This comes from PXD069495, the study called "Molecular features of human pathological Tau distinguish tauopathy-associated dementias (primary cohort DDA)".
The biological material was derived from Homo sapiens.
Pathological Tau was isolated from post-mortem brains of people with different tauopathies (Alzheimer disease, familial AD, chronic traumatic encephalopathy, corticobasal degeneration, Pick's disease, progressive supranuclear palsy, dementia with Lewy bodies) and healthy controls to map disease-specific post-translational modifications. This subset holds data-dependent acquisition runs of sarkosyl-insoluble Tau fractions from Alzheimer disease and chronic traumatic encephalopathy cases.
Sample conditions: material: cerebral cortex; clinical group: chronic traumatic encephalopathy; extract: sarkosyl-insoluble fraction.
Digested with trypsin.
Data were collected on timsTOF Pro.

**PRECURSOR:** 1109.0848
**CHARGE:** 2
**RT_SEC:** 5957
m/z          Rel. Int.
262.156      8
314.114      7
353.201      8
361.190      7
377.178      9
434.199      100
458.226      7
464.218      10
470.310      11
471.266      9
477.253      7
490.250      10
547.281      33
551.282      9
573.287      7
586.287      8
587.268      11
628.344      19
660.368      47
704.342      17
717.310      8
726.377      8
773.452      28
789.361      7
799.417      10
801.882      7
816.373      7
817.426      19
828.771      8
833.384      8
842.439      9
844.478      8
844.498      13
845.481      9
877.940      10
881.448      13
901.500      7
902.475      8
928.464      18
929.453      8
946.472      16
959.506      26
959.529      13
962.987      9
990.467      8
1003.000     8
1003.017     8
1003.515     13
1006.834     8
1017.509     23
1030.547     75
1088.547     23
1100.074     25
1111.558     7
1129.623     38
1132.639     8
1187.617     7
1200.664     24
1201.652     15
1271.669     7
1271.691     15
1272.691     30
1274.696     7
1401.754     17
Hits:
- VLSTSTDLEAAVADALLLGDSR (99%)
Mods: none
Formula: C94H161N25O36
Calculated monoisotopic mass: 2216.1536 Da
Error: +0.6 ppm
Share of listed intensity explained: 59%
Bond coverage: 15 of 21
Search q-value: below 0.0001
Order not shown by the fragments: V1-L2, S3-D7, S21-R22
Ions assigned:
y2 262.156
y3 377.178
y4 434.199
y5 547.281
y6 660.368
b7 704.342
y7 773.452
b8-H2O 799.417
b8 817.426
y8 844.498
b9-H2O 928.464
b9 946.472
y9 959.506
y20(2+) 1003.000
b10 1017.509
y10 1030.547
b11 1088.547
precursor-H2O(2+) 1100.074
y11 1129.623
b12 1187.617
y12 1200.664
y13 1271.691